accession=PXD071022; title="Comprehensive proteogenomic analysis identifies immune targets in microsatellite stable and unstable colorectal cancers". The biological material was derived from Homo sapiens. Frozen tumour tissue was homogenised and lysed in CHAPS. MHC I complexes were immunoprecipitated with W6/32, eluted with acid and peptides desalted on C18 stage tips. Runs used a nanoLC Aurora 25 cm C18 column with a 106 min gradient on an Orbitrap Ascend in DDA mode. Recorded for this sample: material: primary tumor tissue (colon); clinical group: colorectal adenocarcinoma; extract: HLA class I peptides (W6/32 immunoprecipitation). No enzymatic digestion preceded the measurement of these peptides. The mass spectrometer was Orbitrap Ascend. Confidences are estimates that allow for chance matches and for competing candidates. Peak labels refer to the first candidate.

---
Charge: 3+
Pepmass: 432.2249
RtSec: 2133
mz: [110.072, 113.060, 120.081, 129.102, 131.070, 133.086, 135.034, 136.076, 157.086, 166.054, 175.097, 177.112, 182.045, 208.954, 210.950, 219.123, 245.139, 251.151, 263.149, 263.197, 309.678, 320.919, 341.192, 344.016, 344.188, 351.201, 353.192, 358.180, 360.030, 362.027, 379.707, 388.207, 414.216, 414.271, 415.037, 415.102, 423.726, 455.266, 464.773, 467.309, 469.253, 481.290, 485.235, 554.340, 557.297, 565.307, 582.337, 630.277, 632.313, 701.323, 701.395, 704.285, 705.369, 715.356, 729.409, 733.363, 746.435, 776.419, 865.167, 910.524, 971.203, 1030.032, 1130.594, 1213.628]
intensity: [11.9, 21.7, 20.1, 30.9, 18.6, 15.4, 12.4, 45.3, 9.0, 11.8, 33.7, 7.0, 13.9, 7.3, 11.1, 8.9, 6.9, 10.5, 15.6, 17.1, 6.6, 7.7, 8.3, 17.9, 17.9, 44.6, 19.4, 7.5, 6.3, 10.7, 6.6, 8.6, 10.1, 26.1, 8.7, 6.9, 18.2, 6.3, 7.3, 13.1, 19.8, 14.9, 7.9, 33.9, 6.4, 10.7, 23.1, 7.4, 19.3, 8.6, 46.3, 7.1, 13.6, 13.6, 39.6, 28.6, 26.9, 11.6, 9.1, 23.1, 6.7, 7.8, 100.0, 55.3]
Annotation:
y1 +M[+15.9949]: 166.05
b3 +SPR: 341.19
b4 +Q: 469.25
b5 +L: 582.34
b6 +F: 729.41
b8^2+ +KA: 464.77
b10^2+ +SN: 565.31
b8-H2O: 910.52
a5: 554.34
imm F: 120.08
Likeliest peptide: SPRQLFKASNM[+15.9949] [0.90]
Cleavages seen: 6 of 10
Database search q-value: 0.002
Source protein: Lipopolysaccharide-responsive and beige-like anchor protein (LRBA, P50851)
Position in protein: 2201-2211
Species: Homo sapiens
Stretches of unproven order: S1-R3, K7-A8, S9-N10